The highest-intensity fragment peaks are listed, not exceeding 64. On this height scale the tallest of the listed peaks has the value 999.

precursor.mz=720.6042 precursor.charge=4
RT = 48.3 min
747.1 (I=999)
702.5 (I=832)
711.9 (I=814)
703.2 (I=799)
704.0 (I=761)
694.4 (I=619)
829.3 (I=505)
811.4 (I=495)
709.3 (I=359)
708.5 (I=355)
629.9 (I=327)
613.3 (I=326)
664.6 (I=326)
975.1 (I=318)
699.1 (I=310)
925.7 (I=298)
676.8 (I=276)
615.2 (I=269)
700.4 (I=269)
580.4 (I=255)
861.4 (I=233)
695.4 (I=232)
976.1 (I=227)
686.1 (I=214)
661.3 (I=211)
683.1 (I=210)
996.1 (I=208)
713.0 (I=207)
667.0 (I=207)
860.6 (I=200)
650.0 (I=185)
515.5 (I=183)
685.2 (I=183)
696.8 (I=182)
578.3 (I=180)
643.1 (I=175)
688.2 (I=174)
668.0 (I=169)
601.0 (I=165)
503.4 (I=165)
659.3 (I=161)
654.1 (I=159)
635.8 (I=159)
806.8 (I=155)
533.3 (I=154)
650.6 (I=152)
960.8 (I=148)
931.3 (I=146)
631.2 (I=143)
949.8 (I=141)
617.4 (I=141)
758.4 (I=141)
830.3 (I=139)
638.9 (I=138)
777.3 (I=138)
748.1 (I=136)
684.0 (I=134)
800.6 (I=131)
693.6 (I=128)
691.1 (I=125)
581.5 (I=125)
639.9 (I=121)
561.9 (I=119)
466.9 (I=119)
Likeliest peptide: RYEIVNGVVEVEGAANETTKEEGEEK
ID confidence: 90%
Modifications: none
Elemental formula: C121H195N33O48
Theoretical neutral mass: 2878.3832 Da
Error: +1.6 ppm
Share of listed intensity explained: 27%
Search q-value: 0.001
Annotated peaks: b(10)^2+ = 580.4; b(11)^2+ = 629.9; b(5) = 661.3; b(12)^2+ = 694.4; y(20)^3+ = 702.5; y(14)^2+ = 747.1; b(14)^2+ or b(6)-NH3 = 758.4; y(15)^2+ or y(23)^3+ = 811.4; y(17)^2+ = 925.7; y(18)^2+ = 975.1

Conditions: The proteins were cleaved with trypsin. Fragment ions were generated by CID. Fragment tolerance: 0.5 m/z.